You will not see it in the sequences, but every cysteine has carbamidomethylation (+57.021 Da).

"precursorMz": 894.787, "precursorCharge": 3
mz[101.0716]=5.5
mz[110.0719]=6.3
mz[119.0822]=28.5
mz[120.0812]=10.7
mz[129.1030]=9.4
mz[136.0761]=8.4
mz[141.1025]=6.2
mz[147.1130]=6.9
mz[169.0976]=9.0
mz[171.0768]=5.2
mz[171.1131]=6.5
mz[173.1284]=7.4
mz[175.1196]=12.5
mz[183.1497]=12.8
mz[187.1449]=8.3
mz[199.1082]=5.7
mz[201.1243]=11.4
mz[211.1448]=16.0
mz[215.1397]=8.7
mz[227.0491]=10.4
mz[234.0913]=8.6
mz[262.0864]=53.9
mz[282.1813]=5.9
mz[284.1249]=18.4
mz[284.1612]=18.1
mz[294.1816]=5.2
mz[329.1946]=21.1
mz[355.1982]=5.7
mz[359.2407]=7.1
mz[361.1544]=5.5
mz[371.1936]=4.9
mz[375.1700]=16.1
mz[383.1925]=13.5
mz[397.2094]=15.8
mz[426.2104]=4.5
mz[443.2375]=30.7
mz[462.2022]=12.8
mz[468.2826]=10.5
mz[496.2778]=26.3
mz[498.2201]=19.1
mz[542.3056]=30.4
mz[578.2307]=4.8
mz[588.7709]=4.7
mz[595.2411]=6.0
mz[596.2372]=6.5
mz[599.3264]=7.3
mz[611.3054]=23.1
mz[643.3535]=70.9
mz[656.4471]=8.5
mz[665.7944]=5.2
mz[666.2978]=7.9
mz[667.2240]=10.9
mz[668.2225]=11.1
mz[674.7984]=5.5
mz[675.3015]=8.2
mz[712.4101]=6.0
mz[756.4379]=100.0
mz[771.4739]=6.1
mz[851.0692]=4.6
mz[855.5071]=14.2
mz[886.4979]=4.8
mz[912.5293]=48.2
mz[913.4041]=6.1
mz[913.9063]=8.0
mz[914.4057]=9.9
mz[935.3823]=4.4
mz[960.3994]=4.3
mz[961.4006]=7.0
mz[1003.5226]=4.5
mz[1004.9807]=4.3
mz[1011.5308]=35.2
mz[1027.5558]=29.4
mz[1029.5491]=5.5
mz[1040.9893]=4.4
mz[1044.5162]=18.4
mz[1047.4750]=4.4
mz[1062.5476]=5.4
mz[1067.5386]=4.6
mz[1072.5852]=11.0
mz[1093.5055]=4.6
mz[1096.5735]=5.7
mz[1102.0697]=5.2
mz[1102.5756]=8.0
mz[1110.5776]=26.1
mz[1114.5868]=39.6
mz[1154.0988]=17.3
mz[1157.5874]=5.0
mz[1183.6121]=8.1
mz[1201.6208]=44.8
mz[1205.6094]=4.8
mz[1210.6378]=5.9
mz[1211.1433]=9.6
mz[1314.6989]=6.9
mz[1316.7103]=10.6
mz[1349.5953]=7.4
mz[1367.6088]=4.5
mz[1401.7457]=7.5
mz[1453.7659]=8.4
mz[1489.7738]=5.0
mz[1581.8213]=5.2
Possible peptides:
1. TCLSPTPTLEQHLMWDDIAILAR as its M+1 isotope, 0.90
PTMs: only the fixed ones | Formula: C118H189N31O36S2 | Cleavages seen: 13 of 22 | Protein: Neurofibromin (NF1, P21359) | Residues whose order the peaks leave open: T1-C2, P5-T6, P7-E10, L13-M14, I18-I20, L21-A22
Fragment ions: 101.0716 immonium Q, 110.0719 immonium H, 175.1196 y1, 234.0913 a2, 262.0864 b2, 359.2407 y3, 361.1544 int. CLS, 371.1936 int. LEQ, 375.1700 b3, 383.1925 int. SPTP, 397.2094 int. PTPT, 462.2022 b4, 656.4471 y6, 771.4739 y7, 886.4979 y8, 1011.5308 y17 2+, 1072.5852 y9, 1102.0697 y19-NH3 2+, 1102.5756 y19-NH3 2+ iso1, 1110.5776 y19 2+, 1154.0988 y20 2+, 1210.6378 y21 2+, 1211.1433 y21 2+ iso1, 1316.7103 y11, 1453.7659 y12, 1581.8213 y13

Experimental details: Material from Homo sapiens was analysed. Recorded for this sample: material: kidney tissue; method: LC-MS/MS, Q Exactive HF. Proteolysis was carried out with trypsin. Method used for fragmentation: HCD.